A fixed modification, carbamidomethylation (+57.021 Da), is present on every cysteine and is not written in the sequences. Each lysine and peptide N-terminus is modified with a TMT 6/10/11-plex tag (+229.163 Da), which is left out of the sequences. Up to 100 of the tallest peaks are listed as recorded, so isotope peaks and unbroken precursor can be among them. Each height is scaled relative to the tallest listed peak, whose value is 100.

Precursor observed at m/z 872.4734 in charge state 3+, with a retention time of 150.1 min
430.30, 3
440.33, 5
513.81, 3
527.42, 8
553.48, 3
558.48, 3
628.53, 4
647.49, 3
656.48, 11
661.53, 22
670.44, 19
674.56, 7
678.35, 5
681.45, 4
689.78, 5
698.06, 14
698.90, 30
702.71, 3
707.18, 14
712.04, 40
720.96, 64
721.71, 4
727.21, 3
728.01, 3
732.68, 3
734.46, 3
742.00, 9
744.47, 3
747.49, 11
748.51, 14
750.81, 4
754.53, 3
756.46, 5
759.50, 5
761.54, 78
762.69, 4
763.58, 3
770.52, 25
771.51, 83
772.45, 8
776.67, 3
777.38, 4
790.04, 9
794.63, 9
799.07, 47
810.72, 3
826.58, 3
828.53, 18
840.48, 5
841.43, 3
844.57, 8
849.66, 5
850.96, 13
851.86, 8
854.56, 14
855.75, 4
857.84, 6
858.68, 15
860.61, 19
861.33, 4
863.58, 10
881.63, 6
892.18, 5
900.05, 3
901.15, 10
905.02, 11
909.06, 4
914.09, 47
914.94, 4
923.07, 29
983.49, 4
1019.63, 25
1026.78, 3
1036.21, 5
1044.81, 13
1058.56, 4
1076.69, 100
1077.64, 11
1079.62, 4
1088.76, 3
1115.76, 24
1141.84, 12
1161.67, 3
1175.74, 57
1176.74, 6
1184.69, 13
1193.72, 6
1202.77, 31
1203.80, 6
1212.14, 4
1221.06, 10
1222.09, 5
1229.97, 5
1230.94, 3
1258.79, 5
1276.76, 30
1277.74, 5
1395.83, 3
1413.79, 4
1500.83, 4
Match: PISPGLSYASHTVGFTPPTSLTR (0.99)
Error: +1.0 ppm; Intensity explained: 72%; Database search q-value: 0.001; Observed mass: 2614.398 Da; Order not fixed by the main ion series: P1-I2, P4-G5, F15-T16, P18-T22
Explained peaks: [(674.56, "y6"), (771.51, "y7"), (1019.63, "y9"), (1076.69, "y10"), (1175.74, "y11"), (1276.76, "y12"), (1413.79, "y13"), (1500.83, "y14"), (1088.76, "y21²⁺"), (440.33, "b2"), (527.42, "b3"), (681.45, "b5"), (794.63, "b6"), (881.63, "b7"), (1044.81, "b8"), (1115.76, "b9"), (1202.77, "b10"), (670.44, "b11²⁺"), (720.96, "b12²⁺"), (770.52, "b13²⁺"), (799.07, "b14²⁺"), (923.07, "b16²⁺"), (1221.06, "b22²⁺"), (656.48, "y6-H2O"), (754.53, "y7-NH3"), (854.56, "y8-H2O"), (1258.79, "y12-H2O"), (1395.83, "y13-H2O"), (742.00, "y14-H2O²⁺"), (1184.69, "b10-H2O"), (661.53, "b11-H2O²⁺"), (712.04, "b12-H2O²⁺"), (761.54, "b13-H2O²⁺"), (790.04, "b14-H2O²⁺"), (914.09, "b16-H2O²⁺"), (863.58, "b7-H2O or b15-H2O²⁺"), (772.45, "y7 iso1"), (855.75, "y8-H2O iso1"), (1077.64, "y10 iso1"), (1176.74, "y11 iso1"), (1203.80, "b10 iso1"), (1277.74, "y12 iso1")]

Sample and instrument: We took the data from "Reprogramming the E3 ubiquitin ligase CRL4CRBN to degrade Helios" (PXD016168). The biological source of the sample is Homo sapiens. The sample: run type: fraction series; strain: Jurkat; material: cells; health: T-cell acute lymphoblastic leukemia cell line; time: 4 hours; tmt channels: vehicle (DMSO) x3, ALV1 1 µM, ALV2 1 µM; fraction: 11. Proteins were digested with trypsin. Measured on Orbitrap Fusion Lumos (CID). The fragment scans are low resolution (about ±0.5 m/z).